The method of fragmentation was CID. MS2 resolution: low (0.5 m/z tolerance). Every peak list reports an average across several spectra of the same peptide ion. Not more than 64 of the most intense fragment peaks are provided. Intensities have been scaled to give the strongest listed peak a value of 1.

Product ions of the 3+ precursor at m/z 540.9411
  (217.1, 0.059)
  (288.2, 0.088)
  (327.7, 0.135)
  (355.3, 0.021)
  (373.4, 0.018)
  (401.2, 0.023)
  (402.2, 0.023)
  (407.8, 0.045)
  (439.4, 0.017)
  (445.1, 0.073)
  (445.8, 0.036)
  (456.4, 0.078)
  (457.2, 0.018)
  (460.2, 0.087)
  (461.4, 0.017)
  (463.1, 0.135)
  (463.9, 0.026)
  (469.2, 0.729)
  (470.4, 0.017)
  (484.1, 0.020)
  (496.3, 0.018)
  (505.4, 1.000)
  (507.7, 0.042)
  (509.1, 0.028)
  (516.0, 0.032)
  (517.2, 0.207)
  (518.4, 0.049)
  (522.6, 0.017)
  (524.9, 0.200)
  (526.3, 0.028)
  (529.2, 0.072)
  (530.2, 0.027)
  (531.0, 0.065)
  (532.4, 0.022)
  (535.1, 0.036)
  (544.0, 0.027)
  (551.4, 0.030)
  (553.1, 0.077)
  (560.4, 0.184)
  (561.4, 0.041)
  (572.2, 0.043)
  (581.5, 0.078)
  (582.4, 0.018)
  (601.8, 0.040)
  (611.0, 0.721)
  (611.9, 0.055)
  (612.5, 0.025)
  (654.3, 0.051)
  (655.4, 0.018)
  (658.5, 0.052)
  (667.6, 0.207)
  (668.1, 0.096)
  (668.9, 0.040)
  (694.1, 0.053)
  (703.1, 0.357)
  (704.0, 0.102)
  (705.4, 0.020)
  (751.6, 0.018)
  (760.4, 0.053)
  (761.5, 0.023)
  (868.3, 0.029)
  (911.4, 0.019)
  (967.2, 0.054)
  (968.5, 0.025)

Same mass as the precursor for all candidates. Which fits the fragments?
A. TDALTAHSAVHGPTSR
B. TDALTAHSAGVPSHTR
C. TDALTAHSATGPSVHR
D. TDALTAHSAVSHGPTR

A
b and y ion matches: 21 for A, 15 for B, 14 for C and 18 for D.

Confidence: 99%
Peak labels: 460.2: y4+ | 517.2: y5+ | 654.3: y6+ | 327.7: y6++ | 911.4: y9+ | 456.4: y9++ | 524.9: y10++ | 560.4: y11++ | 611.0: y12++ | 667.6: y13++ | 703.1: y14++ | 469.2: y14+++ | 760.4: y15++ | 217.1: b2+ | 288.2: b3+ | 401.2: b4+ | 868.3: b9+ | 463.1: y14-H2O+++ | 461.4: y4+ isotope | 655.4: y6+ isotope